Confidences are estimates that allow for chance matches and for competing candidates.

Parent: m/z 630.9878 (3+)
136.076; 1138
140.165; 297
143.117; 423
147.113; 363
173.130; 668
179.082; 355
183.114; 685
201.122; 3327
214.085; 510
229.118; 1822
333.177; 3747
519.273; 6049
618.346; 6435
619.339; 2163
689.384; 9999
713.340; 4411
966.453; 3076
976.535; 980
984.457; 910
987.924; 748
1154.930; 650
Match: DIQMTQTPSSLAVSVGEK - 90%
Precursor mass error: +0.6 ppm; Intensity explained: 67%; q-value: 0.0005; Source protein: CP1-5 light chain variable region (CP1-5VL, B5UB61); Protein positions: 1-18; Observed mass: 1889.942 Da
Ions assigned: y1 = 147.11, y3 = 333.18, y5 = 519.27, y6 = 618.35, y7 = 689.38, y10 = 976.54, b2 = 229.12, a2 = 201.12

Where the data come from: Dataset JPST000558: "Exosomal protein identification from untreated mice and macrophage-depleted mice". The sample was obtained from Mus musculus. Recorded for this sample: material: plasma-derived exosomes; treatment: macrophage depletion. Digest: trypsin. The instrument used was Q Exactive.